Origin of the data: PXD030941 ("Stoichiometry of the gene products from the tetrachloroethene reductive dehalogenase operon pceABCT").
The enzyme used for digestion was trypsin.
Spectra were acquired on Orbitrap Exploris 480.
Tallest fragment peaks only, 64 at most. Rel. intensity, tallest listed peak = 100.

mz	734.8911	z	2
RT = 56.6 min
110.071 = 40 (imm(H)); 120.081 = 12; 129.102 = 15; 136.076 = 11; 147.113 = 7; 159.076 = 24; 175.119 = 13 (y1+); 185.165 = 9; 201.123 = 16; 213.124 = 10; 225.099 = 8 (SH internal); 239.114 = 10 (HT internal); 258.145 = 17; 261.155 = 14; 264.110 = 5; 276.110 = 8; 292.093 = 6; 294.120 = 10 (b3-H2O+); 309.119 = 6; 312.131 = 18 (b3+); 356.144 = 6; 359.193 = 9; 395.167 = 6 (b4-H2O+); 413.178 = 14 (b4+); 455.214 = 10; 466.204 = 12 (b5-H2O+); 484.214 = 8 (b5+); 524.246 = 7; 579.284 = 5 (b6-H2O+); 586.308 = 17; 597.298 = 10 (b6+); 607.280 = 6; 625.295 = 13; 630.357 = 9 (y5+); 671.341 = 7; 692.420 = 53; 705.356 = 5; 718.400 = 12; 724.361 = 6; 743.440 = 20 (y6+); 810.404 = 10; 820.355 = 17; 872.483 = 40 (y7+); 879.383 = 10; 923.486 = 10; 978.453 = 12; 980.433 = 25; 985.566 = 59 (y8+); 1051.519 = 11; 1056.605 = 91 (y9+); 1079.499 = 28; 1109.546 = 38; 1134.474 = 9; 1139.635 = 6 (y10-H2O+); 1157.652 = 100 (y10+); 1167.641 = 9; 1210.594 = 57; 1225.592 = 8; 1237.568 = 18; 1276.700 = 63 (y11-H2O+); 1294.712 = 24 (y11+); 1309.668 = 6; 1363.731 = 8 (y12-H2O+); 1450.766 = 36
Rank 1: SSHTALELNEVLR (99%)
Modified residues: none
Chemical formula: C62H105N19O22
Monoisotopic mass: 1467.7682 Da
Backbone bonds with an ion: 8 of 12
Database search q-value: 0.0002
Precursor neutral mass: 1467.768 Da
Order not shown by the fragments: N9-L12